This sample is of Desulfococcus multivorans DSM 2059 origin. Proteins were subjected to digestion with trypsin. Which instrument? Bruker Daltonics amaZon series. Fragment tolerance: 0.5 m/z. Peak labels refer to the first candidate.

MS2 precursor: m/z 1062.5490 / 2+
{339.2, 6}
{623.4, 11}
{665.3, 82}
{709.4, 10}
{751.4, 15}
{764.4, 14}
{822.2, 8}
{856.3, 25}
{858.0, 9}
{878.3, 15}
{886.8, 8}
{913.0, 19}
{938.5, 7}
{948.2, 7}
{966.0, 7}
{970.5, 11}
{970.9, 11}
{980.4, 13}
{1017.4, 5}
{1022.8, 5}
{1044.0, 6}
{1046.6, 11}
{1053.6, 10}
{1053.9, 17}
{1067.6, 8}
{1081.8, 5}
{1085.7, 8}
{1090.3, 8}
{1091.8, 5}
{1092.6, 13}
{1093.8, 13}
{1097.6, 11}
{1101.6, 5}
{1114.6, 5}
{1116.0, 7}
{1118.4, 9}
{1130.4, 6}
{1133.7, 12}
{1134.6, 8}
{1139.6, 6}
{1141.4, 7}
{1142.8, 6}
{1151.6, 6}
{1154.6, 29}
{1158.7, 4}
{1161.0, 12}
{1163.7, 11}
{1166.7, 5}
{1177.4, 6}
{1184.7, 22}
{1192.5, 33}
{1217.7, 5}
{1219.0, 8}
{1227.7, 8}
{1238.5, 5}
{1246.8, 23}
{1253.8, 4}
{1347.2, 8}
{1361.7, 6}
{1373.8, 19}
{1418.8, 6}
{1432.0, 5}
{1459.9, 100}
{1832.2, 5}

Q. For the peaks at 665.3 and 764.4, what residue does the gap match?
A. The gap equals 99.1 and corresponds to valine (V), which has a residue mass of 99.1.

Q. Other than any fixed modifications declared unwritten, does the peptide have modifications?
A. No, none.

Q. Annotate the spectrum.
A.
1459.9  b14+
665.3  y5+
856.3  y15++
1246.8  b12+
1373.8  y12+
913.0  y16++
1053.9  precursor-H2O++
751.4  b7+
878.3  y7+
764.4  y6+
980.4  b18++
1133.7  b11+
623.4  b6+
970.5  y17++
1134.6  b11+ isotope
1432.0  a14+

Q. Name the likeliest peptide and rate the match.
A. IADIPLKPGDLINVPESWF [secure]

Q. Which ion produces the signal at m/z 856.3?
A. m/z 856.3 is y15++: the last 15 residues (PLKPGDLINVPESWF), charge 2+.